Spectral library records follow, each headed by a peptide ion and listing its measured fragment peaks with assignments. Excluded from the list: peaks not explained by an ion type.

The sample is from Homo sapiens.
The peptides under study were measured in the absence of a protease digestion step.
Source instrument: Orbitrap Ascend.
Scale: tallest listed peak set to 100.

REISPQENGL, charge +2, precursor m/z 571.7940
399.235 ... 22 = b(3)
468.257 ... 13 = b(4)-H2O
486.267 ... 84 = b(4)
506.246 ... 24 = b(9)++
640.296 ... 16 = y(6)-NH3
657.319 ... 17 = y(6)
711.378 ... 87 = b(6)
840.422 ... 100 = b(7)
954.466 ... 47 = b(8)
1011.491 ... 17 = b(9)
Match probability: 99%

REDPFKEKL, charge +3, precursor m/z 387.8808
120.081 ... 18 = imm F
132.102 ... 10 = y(1)
260.198 ... 7 = y(2)
286.152 ... 5 = b(2)
371.227 ... 81 = y(3)-H2O
384.152 ... 8 = b(3)-NH3
386.241 ... 5 = KEK internal
401.178 ... 100 = b(3)
498.230 ... 10 = b(4)
517.335 ... 15 = y(4)
617.306 ... 6 = a(5)
645.301 ... 11 = b(5)
664.406 ... 23 = y(5)
761.456 ... 56 = y(6)
Match probability: 99%